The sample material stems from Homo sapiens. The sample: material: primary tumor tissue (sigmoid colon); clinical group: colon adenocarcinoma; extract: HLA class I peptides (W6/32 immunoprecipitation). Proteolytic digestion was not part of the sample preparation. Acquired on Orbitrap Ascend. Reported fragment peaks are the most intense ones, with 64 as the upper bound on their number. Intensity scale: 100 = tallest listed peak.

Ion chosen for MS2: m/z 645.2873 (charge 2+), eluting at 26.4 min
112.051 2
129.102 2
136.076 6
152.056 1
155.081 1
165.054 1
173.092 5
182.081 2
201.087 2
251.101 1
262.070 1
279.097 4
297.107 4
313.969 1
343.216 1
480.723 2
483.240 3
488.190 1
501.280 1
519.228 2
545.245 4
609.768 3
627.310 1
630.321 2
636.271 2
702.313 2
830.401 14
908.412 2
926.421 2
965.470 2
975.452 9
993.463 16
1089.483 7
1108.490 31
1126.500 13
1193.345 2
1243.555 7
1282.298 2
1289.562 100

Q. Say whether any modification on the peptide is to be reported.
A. Nope.

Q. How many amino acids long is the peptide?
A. A total of 10 residues.

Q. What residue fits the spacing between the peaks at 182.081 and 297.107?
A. Measured gap 115.026 versus residue mass 115.027: a match to aspartate (D).

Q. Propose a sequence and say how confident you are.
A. AEEERSKYDY - 0.99

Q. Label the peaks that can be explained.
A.
182.081: y1
297.107: y2
480.723: y7++
1089.483: y8
545.245: y8++
609.768: y9++
201.087: b2
830.401: b7
993.463: b8
1108.490: b9
279.097: y2-H2O
975.452: b8-H2O
173.092: a2
965.470: a8
1289.562: prec
501.280: int ERSK
136.076: imm Y